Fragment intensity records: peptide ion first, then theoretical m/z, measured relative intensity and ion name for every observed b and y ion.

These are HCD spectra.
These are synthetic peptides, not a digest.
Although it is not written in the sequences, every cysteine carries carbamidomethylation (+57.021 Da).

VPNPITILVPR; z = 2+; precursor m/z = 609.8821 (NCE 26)
* [175.119,89] [y1]
* [197.128,143] [b2]
* [272.172,118] [y2]
* [311.171,227] [b3]
* [371.240,92] [y3]
* [454.800,217] [y8²⁺]
* [484.324,177] [y4]
* [511.821,262] [y9²⁺]
* [521.308,70] [b5]
* [560.348,999] [y10²⁺]
* [597.408,123] [y5]
* [698.456,371] [y6]
* [811.540,74] [y7]
* [848.524,53] [b8]
* [908.593,824] [y8]
* [1022.636,441] [y9]

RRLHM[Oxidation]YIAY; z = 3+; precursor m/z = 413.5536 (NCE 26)
* [182.081,490] [y1]
* [253.118,134] [y2]
* [282.180,10] [b4²⁺]
* [355.698,65] [b5²⁺]
* [437.229,392] [b6²⁺]
* [493.771,664] [b7²⁺]
* [529.290,999] [b8²⁺]
* [873.451,5] [b6]

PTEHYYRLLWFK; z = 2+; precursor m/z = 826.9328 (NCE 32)
* [147.113,552] [y1]
* [199.108,177] [b2]
* [294.181,999] [y2]
* [328.150,172] [b3]
* [465.209,249] [b4]
* [474.222,239] [b7²⁺]
* [480.261,567] [y3]
* [530.764,375] [b8²⁺]
* [587.306,828] [b9²⁺]
* [593.345,98] [y4]
* [628.273,262] [b5]
* [663.361,726] [y9²⁺]
* [680.346,792] [b10²⁺]
* [706.429,109] [y5]
* [727.883,324] [y10²⁺]
* [753.880,481] [b11²⁺]
* [778.406,529] [y11²⁺]
* [791.336,47] [b6]
* [862.530,197] [y6]
* [947.437,203] [b7]
* [1025.593,709] [y7]
* [1060.521,277] [b8]
* [1173.605,743] [b9]
* [1188.656,901] [y8]
* [1325.715,562] [y9]
* [1359.684,645] [b10]
* [1454.758,260] [y10]
* [1506.753,150] [b11]
* [1555.806,111] [y11]

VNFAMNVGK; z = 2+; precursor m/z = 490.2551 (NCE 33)
* [147.113,189] [y1]
* [204.134,490] [y2]
* [214.119,999] [b2]
* [303.203,448] [y3]
* [361.187,155] [b3]
* [383.699,37] [y7²⁺]
* [417.246,468] [y4]
* [432.224,73] [b4]
* [548.286,927] [y5]
* [563.265,159] [b5]
* [619.323,892] [y6]
* [677.308,82] [b6]
* [766.392,816] [y7]
* [776.376,84] [b7]
* [880.435,387] [y8]

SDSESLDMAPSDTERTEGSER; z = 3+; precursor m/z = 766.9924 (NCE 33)
* [175.119,479] [y1]
* [203.066,486] [b2]
* [290.098,280] [b3]
* [417.707,171] [y7²⁺]
* [419.141,109] [b4]
* [448.215,199] [y4]
* [532.752,553] [y9²⁺]
* [633.781,96] [y11²⁺]
* [682.308,999] [y12²⁺]
* [717.826,672] [y13²⁺]
* [783.347,896] [y14²⁺]
* [840.860,898] [y15²⁺]
* [897.402,338] [y16²⁺]
* [940.918,512] [y17²⁺]

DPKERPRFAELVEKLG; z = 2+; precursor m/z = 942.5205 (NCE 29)
* [317.218,9] [y3]
* [446.261,4] [y4]
* [613.817,4] [b10²⁺]
* [626.326,6] [b5]
* [658.413,6] [y6]
* [670.359,4] [b11²⁺]
* [707.912,23] [y12²⁺]
* [719.894,5] [b12²⁺]
* [772.433,4] [y13²⁺]
* [784.415,23] [b13²⁺]
* [836.481,15] [y14²⁺]
* [848.462,22] [b14²⁺]
* [885.007,999] [y15²⁺]
* [905.005,21] [b15²⁺]
* [1258.715,9] [y11]

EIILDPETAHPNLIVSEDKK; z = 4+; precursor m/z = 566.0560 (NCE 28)
* [138.108,8] [y2²⁺]
* [147.113,29] [y1]
* [243.134,134] [b2]
* [275.208,74] [y2]
* [303.658,6] [y5²⁺]
* [353.193,25] [y6²⁺]
* [356.218,32] [b3]
* [390.235,13] [y3]
* [409.735,8] [y7²⁺]
* [519.277,10] [y4]
* [527.614,9] [y14³⁺]
* [559.965,999] [y15³⁺]
* [571.824,90] [y10²⁺]
* [584.329,15] [b5]
* [598.307,327] [y16³⁺]
* [606.309,95] [y5]
* [636.002,30] [y17³⁺]
* [640.354,31] [y11²⁺]
* [665.836,9] [b12²⁺]
* [673.697,26] [y18³⁺]
* [675.872,35] [y12²⁺]
* [705.378,127] [y6]
* [711.391,7] [y19³⁺]
* [722.378,19] [b13²⁺]
* [726.396,87] [y13²⁺]
* [790.918,53] [y14²⁺]
* [818.462,25] [y7]
* [839.444,349] [y15²⁺]
* [896.957,185] [y16²⁺]
* [953.499,30] [y17²⁺]
* [1142.642,24] [y10]

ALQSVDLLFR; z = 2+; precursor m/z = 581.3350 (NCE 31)
* [175.119,379] [y1]
* [185.128,289] [b2]
* [313.187,124] [b3]
* [322.187,196] [y2]
* [435.271,259] [y3]
* [548.355,258] [y4]
* [663.382,748] [y5]
* [762.451,281] [y6]
* [849.483,999] [y7]
* [977.541,442] [y8]

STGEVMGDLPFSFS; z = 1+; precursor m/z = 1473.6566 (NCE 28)
* [340.150,40] [y3]
* [375.151,77] [b4]
* [474.219,164] [b5]
* [487.219,27] [y4]
* [584.271,999] [y5]
* [605.260,119] [b6]
* [662.281,59] [b7]
* [697.356,316] [y6]
* [777.308,297] [b8]
* [869.404,32] [y8]
* [890.392,458] [b9]
* [987.445,32] [b10]
* [1000.444,123] [y9]
* [1134.514,74] [b11]
* [1221.546,59] [b12]
* [1368.614,36] [b13]

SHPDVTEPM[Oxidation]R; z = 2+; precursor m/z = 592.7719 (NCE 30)
* [175.119,7] [y1]
* [225.098,999] [b2]
* [322.151,10] [b3]
* [322.154,10] [y2]
* [419.207,49] [y3]
* [437.178,14] [b4]
* [480.726,141] [y8²⁺]
* [536.246,14] [b5]
* [548.250,13] [y4]
* [549.256,33] [y9²⁺]
* [637.294,2] [b6]
* [649.297,52] [y5]
* [748.366,60] [y6]
* [766.337,16] [b7]
* [863.389,34] [b8]
* [863.393,34] [y7]
* [960.445,802] [y8]
* [1010.425,2] [b9]

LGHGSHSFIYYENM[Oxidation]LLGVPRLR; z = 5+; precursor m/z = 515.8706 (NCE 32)
* [171.113,98] [b2]
* [175.119,191] [y1]
* [271.182,102] [y4²⁺]
* [288.203,18] [y2]
* [295.146,72] [b6²⁺]
* [308.172,48] [b3]
* [320.716,25] [y5²⁺]
* [338.662,85] [b7²⁺]
* [349.227,475] [y6²⁺]
* [357.555,18] [y9³⁺]
* [365.193,11] [b4]
* [405.769,999] [y7²⁺]
* [412.196,244] [b8²⁺]
* [462.311,725] [y8²⁺]
* [468.738,310] [b9²⁺]
* [535.829,142] [y9²⁺]
* [541.357,86] [y4]
* [550.270,311] [b10²⁺]
* [551.577,31] [b14³⁺]
* [589.272,19] [b15³⁺]
* [589.284,19] [b6]
* [592.850,130] [y10²⁺]
* [631.801,74] [b11²⁺]
* [657.372,34] [y11²⁺]
* [676.316,24] [b7]
* [696.323,69] [b12²⁺]
* [697.447,53] [y6]
* [711.347,46] [b19³⁺]
* [753.344,42] [b13²⁺]
* [823.385,63] [b8]
* [936.469,106] [b9]
* [1099.532,79] [b10]

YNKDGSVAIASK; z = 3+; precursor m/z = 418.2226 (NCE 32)
* [136.074,999] [immonium Y]
* [147.113,261] [y1]
* [209.637,34] [y4²⁺]
* [234.145,610] [y2]
* [245.155,6] [y5²⁺]
* [278.114,68] [b2]
* [305.182,833] [y3]
* [333.148,12] [b6²⁺]
* [406.208,24] [b3]
* [418.201,14] [b8²⁺]
* [418.266,401] [y4]
* [488.277,43] [y10²⁺]
* [489.303,621] [y5]
* [521.235,37] [b4]
* [545.299,33] [y11²⁺]
* [578.257,23] [b5]
* [588.372,60] [y6]
* [665.289,157] [b6]
* [675.404,12] [y7]
* [732.425,73] [y8]
* [764.357,33] [b7]
* [835.394,30] [b8]
* [847.452,101] [y9]

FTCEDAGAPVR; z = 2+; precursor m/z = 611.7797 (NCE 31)
* [175.119,131] [y1]
* [249.123,259] [b2]
* [371.240,445] [y3]
* [409.154,54] [b3]
* [442.277,126] [y4]
* [487.722,314] [y9²⁺]
* [499.299,662] [y5]
* [538.245,73] [y10²⁺]
* [570.336,599] [y6]
* [653.224,31] [b5]
* [685.363,826] [y7]
* [814.405,723] [y8]
* [852.319,16] [b8]
* [974.436,999] [y9]

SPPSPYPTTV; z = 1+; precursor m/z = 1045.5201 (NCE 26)
* [185.092,68] [b2]
* [219.134,16] [y2]
* [282.145,79] [b3]
* [320.182,8] [y3]
* [369.177,103] [b4]
* [417.234,502] [y4]
* [466.230,53] [b5]
* [580.298,41] [y5]
* [629.293,770] [b6]
* [677.350,999] [y6]
* [726.346,49] [b7]
* [764.383,48] [y7]
* [827.393,112] [b8]
* [861.435,510] [y8]
* [928.441,183] [b9]
* [958.488,417] [y9]